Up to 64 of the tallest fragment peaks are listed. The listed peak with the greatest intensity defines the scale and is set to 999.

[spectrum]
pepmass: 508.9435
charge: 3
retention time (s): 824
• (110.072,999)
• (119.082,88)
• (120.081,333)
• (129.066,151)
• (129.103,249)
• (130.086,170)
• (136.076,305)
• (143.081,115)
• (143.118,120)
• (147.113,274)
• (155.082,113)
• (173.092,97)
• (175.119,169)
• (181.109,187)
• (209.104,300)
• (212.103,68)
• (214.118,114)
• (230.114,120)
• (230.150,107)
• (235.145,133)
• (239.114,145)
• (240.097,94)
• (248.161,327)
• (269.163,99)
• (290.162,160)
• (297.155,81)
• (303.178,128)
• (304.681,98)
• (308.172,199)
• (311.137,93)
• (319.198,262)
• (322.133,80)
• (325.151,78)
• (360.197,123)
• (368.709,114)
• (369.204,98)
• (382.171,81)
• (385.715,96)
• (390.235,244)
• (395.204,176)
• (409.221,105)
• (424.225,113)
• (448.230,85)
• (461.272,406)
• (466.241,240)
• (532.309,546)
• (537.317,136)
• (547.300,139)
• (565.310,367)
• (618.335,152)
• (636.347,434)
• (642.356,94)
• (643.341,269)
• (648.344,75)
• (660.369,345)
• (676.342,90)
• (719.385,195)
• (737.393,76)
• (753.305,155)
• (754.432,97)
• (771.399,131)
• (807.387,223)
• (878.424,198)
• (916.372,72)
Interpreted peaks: {"y1": 147.11, "y2": 248.16, "y3": 319.20, "y4": 390.24, "y5": 461.27, "y6": 532.31, "y7": 660.37, "b3": 308.17, "b4": 409.22, "b5": 466.24, "b6": 565.31, "b7": 636.35, "b8": 737.39, "b8^2": 369.20, "y1-18": 129.10, "y1-17": 130.09, "y2-18": 230.15, "y7-18": 642.36, "y7-17": 643.34, "y8-17": 771.40, "y8-18^2": 385.72, "b3-18": 290.16, "b5-18": 448.23, "b6-18": 547.30, "b7-18": 618.34, "b8-18": 719.39, "b8-18^2": 360.20, "b9-18^2": 424.23, "a2": 143.12, "a6": 537.32, "int. AA": 143.08, "int. AT-18": 155.08, "int. AT": 173.09, "int. TQ-18": 212.10, "int. AAA": 214.12, "int. TQ": 230.11, "int. HT": 239.11, "int. HTGV": 395.20, "imm H": 110.07}
Top hit: GIHTGVATQQAAAATK
Confidence: very high
Calculated monoisotopic mass: 1523.8056 Da
Mass error: +2.0 ppm
Intensity explained: 70%
Precursor neutral mass: 1523.809 Da

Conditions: Protease used: trypsin. Dissociation method: HCD.